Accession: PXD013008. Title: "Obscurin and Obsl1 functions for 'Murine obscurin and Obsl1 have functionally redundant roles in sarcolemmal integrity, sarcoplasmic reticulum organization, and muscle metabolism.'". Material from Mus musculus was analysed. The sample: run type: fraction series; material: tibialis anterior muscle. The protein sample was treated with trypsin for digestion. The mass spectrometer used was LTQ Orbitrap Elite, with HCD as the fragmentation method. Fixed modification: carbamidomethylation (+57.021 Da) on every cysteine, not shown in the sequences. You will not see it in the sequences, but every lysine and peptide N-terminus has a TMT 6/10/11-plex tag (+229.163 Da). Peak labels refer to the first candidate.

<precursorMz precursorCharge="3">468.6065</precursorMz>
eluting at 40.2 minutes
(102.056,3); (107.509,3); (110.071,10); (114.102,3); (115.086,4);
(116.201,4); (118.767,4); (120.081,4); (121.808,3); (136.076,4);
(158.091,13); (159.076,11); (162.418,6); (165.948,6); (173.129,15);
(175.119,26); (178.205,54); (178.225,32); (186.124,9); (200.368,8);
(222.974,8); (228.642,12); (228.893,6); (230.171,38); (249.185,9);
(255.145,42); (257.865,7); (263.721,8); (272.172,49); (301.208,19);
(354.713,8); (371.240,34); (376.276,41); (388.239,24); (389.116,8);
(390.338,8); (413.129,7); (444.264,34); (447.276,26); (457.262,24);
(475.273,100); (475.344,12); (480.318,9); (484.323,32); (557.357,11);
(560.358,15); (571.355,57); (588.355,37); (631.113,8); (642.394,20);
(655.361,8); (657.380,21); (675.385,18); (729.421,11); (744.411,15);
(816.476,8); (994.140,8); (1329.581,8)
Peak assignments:
ion	m/z
y1-NH3	158.091
int SA	159.076
y1	175.119
y3++	186.124
intact tag	230.171
y2-NH3	255.145
y2	272.172
b1	301.208
y3	371.240
b2	388.239
a3	447.276
b3-H2O	457.262
b3	475.273
y4	484.323
a4	560.358
y5	571.355
b4	588.355
y6	642.394
b5-H2O	657.380
b5	675.385
y7	729.421
b6-H2O	744.411
Likeliest peptide: ASSLSSASLVPR
Assignment confidence: confident, 99%
Next best: none close
Formula: C57[13C]4H107N16[15N]O20; Theoretical neutral mass: 1402.7983 Da; Share of listed intensity explained: 62%; Bonds covered: 11 of 11; From protein: [Pyruvate dehydrogenase (acetyl-transferring)] kinase isozyme 4, mitochondrial (Pdk4, O70571); Protein positions: 11-22; Species: Mus musculus; Measured neutral mass: 1402.798 Da; Cleavage: one end was not made by the enzyme; Order not fixed by the main ion series: none